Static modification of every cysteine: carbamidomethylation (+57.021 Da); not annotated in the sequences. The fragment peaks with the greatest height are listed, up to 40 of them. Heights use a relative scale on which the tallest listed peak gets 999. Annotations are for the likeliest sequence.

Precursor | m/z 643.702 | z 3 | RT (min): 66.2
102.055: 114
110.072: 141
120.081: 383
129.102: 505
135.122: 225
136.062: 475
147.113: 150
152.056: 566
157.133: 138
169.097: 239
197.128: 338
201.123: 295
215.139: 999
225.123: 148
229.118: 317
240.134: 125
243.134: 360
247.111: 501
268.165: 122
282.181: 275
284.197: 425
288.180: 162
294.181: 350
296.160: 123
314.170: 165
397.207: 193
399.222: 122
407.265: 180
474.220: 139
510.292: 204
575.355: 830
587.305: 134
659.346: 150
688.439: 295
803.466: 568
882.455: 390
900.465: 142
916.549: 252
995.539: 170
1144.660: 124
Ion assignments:
| m/z | ion |
|---|---|
| 102.055 | a1 |
| 120.081 | imm(F) |
| 129.102 | y1-H2O |
| 147.113 | y1 |
| 169.097 | PA internal |
| 201.123 | DI-CO internal |
| 215.139 | a2 |
| 225.123 | b2-H2O |
| 229.118 | DI internal |
| 243.134 | b2 |
| 282.181 | LPA internal |
| 288.180 | y5(2+) |
| 294.181 | y2 |
| 296.160 | b3-H2O |
| 314.170 | b3 |
| 397.207 | DLPA internal |
| 407.265 | y3 |
| 474.220 | TEKD internal |
| 510.292 | b5-H2O |
| 575.355 | y5 |
| 688.439 | y6 |
| 803.466 | y7 |
| 882.455 | b8-H2O |
| 900.465 | b8 |
| 916.549 | y8 |
| 995.539 | b9-H2O |
| 1144.660 | y10 |
Proposed peptide: ELALTEKDIIDLPALFK - 99%
Intensity explained: 70% | Bonds covered: 11 of 16 | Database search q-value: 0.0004 | Taxon: Mus musculus | Precursor neutral mass: 1928.084 Da | Residues the ladder does not order: E1-L2, L4-K7, P13-A14

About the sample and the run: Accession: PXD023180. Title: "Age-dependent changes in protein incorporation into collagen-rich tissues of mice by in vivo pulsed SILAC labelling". organism=Mus musculus. Sample conditions: treatment: pulsed SILAC heavy lysine diet. Protease used: trypsin. MS2 fragmentation method: HCD.